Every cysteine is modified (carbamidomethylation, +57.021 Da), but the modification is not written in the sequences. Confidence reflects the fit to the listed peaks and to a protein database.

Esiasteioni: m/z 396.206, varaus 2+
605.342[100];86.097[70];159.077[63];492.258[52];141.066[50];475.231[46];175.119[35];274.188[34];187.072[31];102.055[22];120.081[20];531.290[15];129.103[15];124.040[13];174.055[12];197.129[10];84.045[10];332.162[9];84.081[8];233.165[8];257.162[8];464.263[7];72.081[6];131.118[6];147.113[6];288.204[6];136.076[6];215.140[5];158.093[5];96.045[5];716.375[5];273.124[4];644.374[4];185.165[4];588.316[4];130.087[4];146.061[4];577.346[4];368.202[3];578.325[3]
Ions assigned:
86.097  immonium L/I
158.093  y1-NH3
175.119  y1
288.204  y2
475.231  y4-NH3
492.258  y4
Best hit: TTPM[Oxidation]GIR (0.99)
Modified residues: oxidation on M4
Molecular formula: C32H58N10O11S
Monoisotopic mass: 790.4007 Da
Matched intensity: 30%
Measured neutral mass: 790.397 Da

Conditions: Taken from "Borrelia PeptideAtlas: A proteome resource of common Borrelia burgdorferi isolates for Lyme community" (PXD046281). Source organism: Borreliella burgdorferi. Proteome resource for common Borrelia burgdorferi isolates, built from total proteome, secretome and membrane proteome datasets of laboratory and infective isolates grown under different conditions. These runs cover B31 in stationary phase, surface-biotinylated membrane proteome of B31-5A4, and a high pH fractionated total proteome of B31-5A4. The sample: run type: fraction series; strain: B31-5A4; extract: total proteome, high pH reversed-phase fractionation; fraction: fraction 14.